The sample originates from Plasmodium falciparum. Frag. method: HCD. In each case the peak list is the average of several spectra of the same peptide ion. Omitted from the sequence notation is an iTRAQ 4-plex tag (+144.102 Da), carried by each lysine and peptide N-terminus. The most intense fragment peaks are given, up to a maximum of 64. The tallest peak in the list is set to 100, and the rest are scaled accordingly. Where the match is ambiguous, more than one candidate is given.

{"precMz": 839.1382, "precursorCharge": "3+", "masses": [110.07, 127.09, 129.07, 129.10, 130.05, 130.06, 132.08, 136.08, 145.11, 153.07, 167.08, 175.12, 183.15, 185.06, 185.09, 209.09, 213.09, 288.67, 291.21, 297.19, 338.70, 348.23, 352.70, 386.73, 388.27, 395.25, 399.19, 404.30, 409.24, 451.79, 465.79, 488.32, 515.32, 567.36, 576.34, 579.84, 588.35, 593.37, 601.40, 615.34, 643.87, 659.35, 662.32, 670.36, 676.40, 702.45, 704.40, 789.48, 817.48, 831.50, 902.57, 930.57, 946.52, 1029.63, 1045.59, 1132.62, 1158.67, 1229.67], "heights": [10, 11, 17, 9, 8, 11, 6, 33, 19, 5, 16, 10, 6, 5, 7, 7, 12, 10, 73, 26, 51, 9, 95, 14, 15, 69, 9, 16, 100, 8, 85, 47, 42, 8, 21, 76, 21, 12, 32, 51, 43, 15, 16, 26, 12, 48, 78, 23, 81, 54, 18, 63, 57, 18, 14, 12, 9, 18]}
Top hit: RFQQILVEQPSVDETISILR, secure
Mods: only the fixed ones; Cleavages seen: 15 of 19; Residues the ladder does not order: R1-Q3, S17-L19
Ion assignments: 145.11 tag ion; 167.08 int PS-H2O; 175.12 y1; 185.09 int PS; 288.67 b3++; 352.70 b4++; 399.19 int PSVD; 409.24 b5++; 465.79 b6++; 488.32 y4; 515.32 b7++; 576.34 b3; 579.84 b8++; 601.40 y5; 615.34 y11++; 643.87 b9++; 670.36 y12-H2O++; 676.40 a4; 702.45 y6; 704.40 b4; 789.48 a5; 817.48 b5; 831.50 y7; 902.57 a6; 930.57 b6; 946.52 y8; 1029.63 b7; 1045.59 y9; 1132.62 y10; 1158.67 b8; 1229.67 y11